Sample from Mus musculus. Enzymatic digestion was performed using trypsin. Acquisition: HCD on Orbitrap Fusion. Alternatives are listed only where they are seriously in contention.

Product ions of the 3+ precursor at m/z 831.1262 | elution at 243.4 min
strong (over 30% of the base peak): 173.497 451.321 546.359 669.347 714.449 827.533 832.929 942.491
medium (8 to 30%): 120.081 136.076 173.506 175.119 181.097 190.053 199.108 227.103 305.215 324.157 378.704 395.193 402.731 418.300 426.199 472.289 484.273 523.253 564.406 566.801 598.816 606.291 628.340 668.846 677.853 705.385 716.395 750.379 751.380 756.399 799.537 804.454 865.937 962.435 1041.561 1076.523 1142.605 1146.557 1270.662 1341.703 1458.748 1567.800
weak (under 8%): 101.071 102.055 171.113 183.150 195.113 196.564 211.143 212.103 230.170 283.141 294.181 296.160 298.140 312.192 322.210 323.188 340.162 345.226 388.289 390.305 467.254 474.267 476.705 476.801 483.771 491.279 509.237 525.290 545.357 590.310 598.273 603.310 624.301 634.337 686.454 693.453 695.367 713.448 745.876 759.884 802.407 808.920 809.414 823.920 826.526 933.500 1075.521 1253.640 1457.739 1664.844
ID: (+304.21)-LQPALPPEAQTVPELEEVAR
Confidence: 99%
Chemical formula: C105[13C]7H184N26[15N]2O35 | Monoisotopic mass: 2490.3654 Da | Error: -3.5 ppm | Explained intensity: 47% | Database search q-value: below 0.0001 | Protein match: RelA-associated inhibitor (Ppp1r13l, Q5I1X5) | Protein positions: 489-508 | Organism: Mus musculus | Measured neutral mass: 2490.357 Da | Residues whose order the peaks leave open: P3-A4, P7-E8, P13-E14, V18-A19
Fragment assignments: 101.071 [immonium Q]; 102.055 [immonium E]; 175.119 [y1]; 298.140 [internal PEA]; 305.215 [intact tag]; 324.157 [internal PPE]; 345.226 [y3]; 390.305 [a1]; 395.193 [internal PPEA]; 418.300 [b1]; 426.199 [internal PEAQ]; 474.267 [y4]; 523.253 [internal PPEAQ]; 546.359 [b2]; 598.273 [internal PELEE]; 603.310 [y5]; 624.301 [internal PPEAQT]; 686.454 [a4]; 714.449 [b4]; 716.395 [y6]; 799.537 [a5]; 823.920 [y15-H2O++]; 827.533 [b5]; 832.929 [y15++]; 942.491 [y8]; 1041.561 [y9]; 1142.605 [y10]; 1253.640 [y11-NH3]; 1270.662 [y11]; 1341.703 [y12]; 1567.800 [y14]; 1664.844 [y15]